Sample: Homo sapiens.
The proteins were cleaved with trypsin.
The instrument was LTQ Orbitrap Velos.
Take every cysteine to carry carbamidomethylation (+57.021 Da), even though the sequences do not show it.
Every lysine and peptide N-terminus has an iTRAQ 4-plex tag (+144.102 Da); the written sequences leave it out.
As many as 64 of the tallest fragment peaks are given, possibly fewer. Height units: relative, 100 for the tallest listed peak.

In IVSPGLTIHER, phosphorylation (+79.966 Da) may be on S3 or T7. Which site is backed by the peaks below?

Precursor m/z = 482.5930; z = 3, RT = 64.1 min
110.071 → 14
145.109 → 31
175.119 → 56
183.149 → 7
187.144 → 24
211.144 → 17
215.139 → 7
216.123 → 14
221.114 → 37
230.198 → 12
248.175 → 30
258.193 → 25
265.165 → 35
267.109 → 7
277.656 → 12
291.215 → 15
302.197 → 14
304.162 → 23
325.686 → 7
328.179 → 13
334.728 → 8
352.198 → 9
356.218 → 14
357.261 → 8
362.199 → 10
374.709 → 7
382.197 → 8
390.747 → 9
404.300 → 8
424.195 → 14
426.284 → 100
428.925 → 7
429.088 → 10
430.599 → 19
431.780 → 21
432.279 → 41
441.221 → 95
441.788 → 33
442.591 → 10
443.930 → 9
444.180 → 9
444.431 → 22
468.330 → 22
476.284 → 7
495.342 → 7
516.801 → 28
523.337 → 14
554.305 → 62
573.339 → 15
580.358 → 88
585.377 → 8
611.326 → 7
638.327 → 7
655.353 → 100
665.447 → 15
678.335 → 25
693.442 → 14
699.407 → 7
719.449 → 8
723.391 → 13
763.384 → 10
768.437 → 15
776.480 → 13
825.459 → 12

The fragment evidence, y_5 at 655.353, b_5 at 678.335 and y_6 at 768.437, agrees with S3 but not with T7. Position of the modification: S3. Written out: IVS(+79.97)PGLTIHER.

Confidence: 99%
Peak identities:
y_1 175.119
y_2 304.162
y_3 441.221
y_3²⁺ 221.114
y_4 554.305
y_4²⁺ 277.656
y_5 655.353
y_5²⁺ 328.179
y_6 768.437
y_7 825.459
b_1 258.193
b_2 357.261
b_5 678.335
y_3-NH3 424.195
y_5-NH3 638.327
b_3-H3PO4 426.284
b_4-H3PO4 523.337
b_5-H3PO4 580.358
b_6-H3PO4 693.442
a_1 230.198
p²⁺ 723.391
int. LT-CO 187.144
int. LT 215.139
int. HE 267.109
int. TIH 352.198
imm. H 110.071
tag ion 145.109